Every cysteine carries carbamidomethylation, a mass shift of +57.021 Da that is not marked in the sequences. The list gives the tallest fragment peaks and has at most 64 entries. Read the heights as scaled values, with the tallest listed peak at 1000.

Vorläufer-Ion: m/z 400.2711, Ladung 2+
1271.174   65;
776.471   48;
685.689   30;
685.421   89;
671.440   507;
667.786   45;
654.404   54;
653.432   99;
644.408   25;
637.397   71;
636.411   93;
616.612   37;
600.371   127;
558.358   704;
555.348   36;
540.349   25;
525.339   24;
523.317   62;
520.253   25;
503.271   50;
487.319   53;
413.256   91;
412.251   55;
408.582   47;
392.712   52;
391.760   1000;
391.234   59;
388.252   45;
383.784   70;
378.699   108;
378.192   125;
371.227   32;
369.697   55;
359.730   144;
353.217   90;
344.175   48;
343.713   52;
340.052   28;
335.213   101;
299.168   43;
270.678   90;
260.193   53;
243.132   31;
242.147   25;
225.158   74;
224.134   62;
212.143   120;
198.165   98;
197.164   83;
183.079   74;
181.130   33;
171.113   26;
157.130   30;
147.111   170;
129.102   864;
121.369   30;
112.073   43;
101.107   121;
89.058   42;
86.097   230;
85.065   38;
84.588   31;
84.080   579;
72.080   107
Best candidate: KLAVQLK
Confidence in the match: strong
Competing matches: none
Mods: none; Formula: C37H70N10O9; Matched intensity: 68%; Bond coverage: 6 of 6
Peak identities:
m/z 72.080: immonium V
m/z 84.080: immonium K-NH3
m/z 86.097: immonium L/I
m/z 101.107: a1+
m/z 129.102: y1-H2O+
m/z 147.111: y1+
m/z 171.113: int. AV
m/z 225.158: b2-NH3+
m/z 242.147: int. QL
m/z 260.193: y2+
m/z 270.678: b5++
m/z 299.168: int. AVQ
m/z 371.227: y3-NH3+
m/z 388.252: y3+
m/z 391.760: p-NH3++
m/z 412.251: int. LAVQ
m/z 487.319: y4+
m/z 523.317: b5-NH3+
m/z 540.349: b5+
m/z 558.358: y5+
m/z 636.411: b6-NH3+
m/z 653.432: b6+
m/z 654.404: y6-NH3+
m/z 671.440: y6+

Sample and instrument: Enzyme: trypsin. Precursor fragmentation: CID.